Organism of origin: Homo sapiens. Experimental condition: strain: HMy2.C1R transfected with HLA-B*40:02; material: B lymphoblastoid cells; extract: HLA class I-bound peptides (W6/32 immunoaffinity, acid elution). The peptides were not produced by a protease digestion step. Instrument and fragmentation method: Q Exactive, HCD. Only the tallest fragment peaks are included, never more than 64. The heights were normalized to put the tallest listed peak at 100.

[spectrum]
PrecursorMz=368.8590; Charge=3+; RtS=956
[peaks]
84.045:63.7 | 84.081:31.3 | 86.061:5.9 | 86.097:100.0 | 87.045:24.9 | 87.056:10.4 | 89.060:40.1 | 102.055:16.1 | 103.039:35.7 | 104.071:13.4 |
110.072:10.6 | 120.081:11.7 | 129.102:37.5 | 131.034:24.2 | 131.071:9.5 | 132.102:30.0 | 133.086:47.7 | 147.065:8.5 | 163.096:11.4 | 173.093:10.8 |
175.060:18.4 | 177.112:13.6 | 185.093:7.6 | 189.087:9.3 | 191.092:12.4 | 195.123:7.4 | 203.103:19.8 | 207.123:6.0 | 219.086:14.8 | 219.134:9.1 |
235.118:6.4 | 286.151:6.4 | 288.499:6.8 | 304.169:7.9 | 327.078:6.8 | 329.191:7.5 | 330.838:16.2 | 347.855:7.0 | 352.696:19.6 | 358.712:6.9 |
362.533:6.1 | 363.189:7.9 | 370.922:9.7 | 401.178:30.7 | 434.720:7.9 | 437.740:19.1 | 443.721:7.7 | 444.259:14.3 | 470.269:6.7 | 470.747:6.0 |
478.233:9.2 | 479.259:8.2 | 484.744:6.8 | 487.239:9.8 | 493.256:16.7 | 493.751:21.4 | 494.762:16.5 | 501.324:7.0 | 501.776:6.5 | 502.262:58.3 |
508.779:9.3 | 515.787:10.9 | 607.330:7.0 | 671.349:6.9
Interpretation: TEREQKNSL
How sure: very strong
Other contenders: none found
Elemental formula: C44H77N15O18
Theoretical neutral mass: 1103.5571 Da
Explained intensity: 41%
Bond coverage: 4 of 8
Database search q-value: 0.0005
Protein's organism: Homo sapiens
Observed mass: 1103.555 Da
Order taken from the database: R3-N7
What each peak is: imm. E-H2O (84.045); imm. K-NH3 (84.081); imm. L/I (86.097); imm. N (87.056); imm. E (102.055); y1 (132.102); a2 (203.103); y2 (219.134); parent-NH3 3+ (363.189); b7-H2O 2+ (434.720); y7 2+ (437.740); b7 2+ (443.721); b8-H2O 2+ (478.233); b8 2+ (487.239); y8-H2O 2+ (493.256); y8-NH3 2+ (493.751); y8 2+ (502.262)